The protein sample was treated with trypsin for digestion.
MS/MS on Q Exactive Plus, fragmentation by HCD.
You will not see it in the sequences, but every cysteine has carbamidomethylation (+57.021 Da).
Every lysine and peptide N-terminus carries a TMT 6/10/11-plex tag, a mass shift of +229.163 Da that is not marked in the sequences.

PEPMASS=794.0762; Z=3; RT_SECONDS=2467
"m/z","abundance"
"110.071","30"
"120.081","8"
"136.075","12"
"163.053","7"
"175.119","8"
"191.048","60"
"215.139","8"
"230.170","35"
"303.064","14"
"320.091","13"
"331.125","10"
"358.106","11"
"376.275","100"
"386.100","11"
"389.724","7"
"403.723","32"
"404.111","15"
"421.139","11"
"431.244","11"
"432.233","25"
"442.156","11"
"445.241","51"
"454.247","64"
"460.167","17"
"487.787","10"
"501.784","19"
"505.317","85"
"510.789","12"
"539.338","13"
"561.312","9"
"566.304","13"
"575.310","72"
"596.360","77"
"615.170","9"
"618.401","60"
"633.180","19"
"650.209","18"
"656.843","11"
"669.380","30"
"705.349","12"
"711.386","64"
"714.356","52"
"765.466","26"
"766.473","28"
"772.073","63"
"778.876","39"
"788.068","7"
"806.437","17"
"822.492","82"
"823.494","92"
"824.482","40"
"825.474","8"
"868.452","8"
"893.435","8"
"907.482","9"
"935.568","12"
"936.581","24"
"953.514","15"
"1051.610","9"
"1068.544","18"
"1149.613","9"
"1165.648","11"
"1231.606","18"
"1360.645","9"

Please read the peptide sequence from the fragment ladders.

Given a precursor m/z of 794.0762 and a charge of 3+, the neutral mass equals 2379.207 Da.

y ladder from the C-terminus, baseline water + proton = 19.018:
y1 376.275: +357.257 = K(+229.16)
y2 539.338: +163.063 = Y
y3 596.360: +57.022 = G
y4 711.386: +115.026 = D
y6 953.514: +242.128 = possibly E + L/I (order not shown)
y7 1068.544: +115.030 = D
y8 1231.606: +163.062 = Y
y9 1360.645: +129.039 = E
Gap from the last y ion to MH+: 1019.57 = an unresolved gap

b ions in order from the N-terminus, measured from a proton (1.007):
b? 669.380: +668.373 = an unresolved gap
b? 806.437: +137.057 = H
b? 907.482: +101.045 = T
b? 1149.613: +242.131 = possibly E + L/I (order not shown)

Across the two ladders, b 907.482 to the complement of y 1360.645: 113.09 = L/I

Putting the steps together: (668.373 Da)HTLEYD(242.128 Da)DGYK. This is not a full sequence. Any L could be I.

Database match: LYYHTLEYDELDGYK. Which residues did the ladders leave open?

- [TMT6plex]-LYY: calculated 668.374, observed 668.373
- EL: calculated 242.127, observed 242.128
Calculated mass 2379.204 Da; observed 2379.207 Da.

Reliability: 0.99
Assignments: imm H = 110.07, imm Y = 136.08, internal TL = 215.14, cleaved tag = 230.17, y1 = 376.28, b4(2+) = 403.72, b5-18(2+) = 445.24, b5(2+) = 454.25, b6-18(2+) = 501.78, b6(2+) = 510.79, y2 = 539.34, b7-18(2+) = 566.30, b7(2+) = 575.31, y3 = 596.36, b8(2+) = 656.84, b3 = 669.38, b9-18(2+) = 705.35, y4 = 711.39, b9(2+) = 714.36, b10(2+) = 778.88, p-18(3+) = 788.07, b4 = 806.44, b5 = 907.48, y6 = 953.51, y7 = 1068.54, b7 = 1149.61, y8 = 1231.61, y9 = 1360.65